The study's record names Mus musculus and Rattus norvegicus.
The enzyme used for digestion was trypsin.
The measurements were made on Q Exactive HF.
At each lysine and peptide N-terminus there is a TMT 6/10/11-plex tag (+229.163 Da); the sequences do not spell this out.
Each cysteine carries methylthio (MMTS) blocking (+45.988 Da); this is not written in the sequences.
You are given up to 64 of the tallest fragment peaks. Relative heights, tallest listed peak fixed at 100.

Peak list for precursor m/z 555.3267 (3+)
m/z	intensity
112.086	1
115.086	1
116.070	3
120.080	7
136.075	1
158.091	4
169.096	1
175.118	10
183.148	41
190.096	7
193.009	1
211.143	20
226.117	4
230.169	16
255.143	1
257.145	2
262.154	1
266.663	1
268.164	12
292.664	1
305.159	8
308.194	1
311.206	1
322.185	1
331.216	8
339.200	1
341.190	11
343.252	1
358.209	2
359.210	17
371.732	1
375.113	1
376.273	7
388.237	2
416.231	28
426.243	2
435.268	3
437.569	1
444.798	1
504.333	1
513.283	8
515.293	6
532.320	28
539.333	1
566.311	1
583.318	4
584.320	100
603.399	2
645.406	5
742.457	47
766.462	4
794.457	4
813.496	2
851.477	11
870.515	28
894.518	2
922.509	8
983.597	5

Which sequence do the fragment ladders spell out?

The 3+ precursor ion, m/z 555.3267, has neutral mass 1662.958 Da.

y fragments, read from the C-terminus, starting with one water and one proton (19.018):
y1 175.118: +156.100 = R
y2 322.185: +147.067 = F
y3 435.268: +113.083 = L/I
y4 532.320: +97.052 = P
y5 645.406: +113.086 = L/I
y6 742.457: +97.051 = P
y7 813.496: +71.039 = A
y8 870.515: +57.019 = G
y9 983.597: +113.082 = L/I
Remainder from the last y ion to MH+: 680.37 = unidentified residues

b series, N-terminal end first, starting from the mass of a proton (1.007):
b1 359.210: +358.203 = E with the terminal +229.16
b2 416.231: +57.021 = G
b3 513.283: +97.052 = P
b4 584.320: +71.037 = A
b6 794.457: +210.137 = a gap, perhaps L/I + P
b7 851.477: +57.020 = G
b8 922.509: +71.032 = A

Across the two ladders, b 584.320 to the complement of y 983.597: 97.06 = P

The peptide EGPAPLGAPLPIFR is the match, with a theoretical mass of 1662.966 Da. The mass differences alone cannot distinguish L from I.

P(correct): 99%
Assigned peaks:
y1: 175.118
y2: 322.185
y3: 435.268
y4: 532.320
y4^2: 266.663
y5: 645.406
y6: 742.457
y6^2: 371.732
y7: 813.496
y8: 870.515
y9: 983.597
b1: 359.210
b2: 416.231
b3: 513.283
b4: 584.320
b6: 794.457
b7: 851.477
b8: 922.509
y1-NH3: 158.091
y2-NH3: 305.159
y4-NH3: 515.293
b4-H2O: 566.311
a1: 331.216
a2: 388.237
a6: 766.462
a8: 894.518
internal PA: 169.096
internal PL-CO: 183.148
internal PL: 211.143
internal GPA: 226.117
internal PLG: 268.164
internal PLP: 308.194
internal APLG: 339.200
internal PIF: 358.209
Imm-R-NH3: 112.086
Imm-F: 120.080
tag ion: 230.169